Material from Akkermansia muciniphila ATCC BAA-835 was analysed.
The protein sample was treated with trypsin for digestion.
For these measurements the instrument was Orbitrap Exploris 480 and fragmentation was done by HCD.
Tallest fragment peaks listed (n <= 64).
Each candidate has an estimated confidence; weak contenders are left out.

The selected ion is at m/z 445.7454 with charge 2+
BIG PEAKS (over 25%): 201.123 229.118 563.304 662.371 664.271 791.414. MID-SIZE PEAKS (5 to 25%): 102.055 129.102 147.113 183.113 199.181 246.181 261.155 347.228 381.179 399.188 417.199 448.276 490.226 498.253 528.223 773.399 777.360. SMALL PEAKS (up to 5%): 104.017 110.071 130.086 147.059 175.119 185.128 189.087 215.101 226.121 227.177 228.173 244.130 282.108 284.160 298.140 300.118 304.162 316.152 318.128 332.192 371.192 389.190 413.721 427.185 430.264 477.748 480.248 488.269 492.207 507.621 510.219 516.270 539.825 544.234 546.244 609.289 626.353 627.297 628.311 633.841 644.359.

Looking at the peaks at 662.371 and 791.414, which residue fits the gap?
The gap amounts to 129.043; the matching residue is glutamate (E) at residue mass 129.043.

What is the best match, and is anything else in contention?
VEVDTTVK (99%)

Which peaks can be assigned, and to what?
immonium E 102.055 | y1-H2O 129.102 | y1-NH3 130.086 | y1 147.113 | a2 201.123 | VD internal 215.101 | y2-H2O 228.173 | b2 229.118 | y2 246.181 | VDT-H2O internal 298.140 | DTT-H2O internal 300.118 | VDT internal 316.152 | DTT internal 318.128 | y3 347.228 | VDTT internal 417.199 | y4-H2O 430.264 | y4 448.276 | y5 563.304 | b6-H2O 627.297 | y6-H2O 644.359 | y6 662.371 | y7-H2O 773.399 | y7 791.414

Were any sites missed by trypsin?
No missed cleavages.

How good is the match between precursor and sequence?
The theoretical m/z is 445.7451, which gives an error of +0.7 ppm.

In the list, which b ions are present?
b2.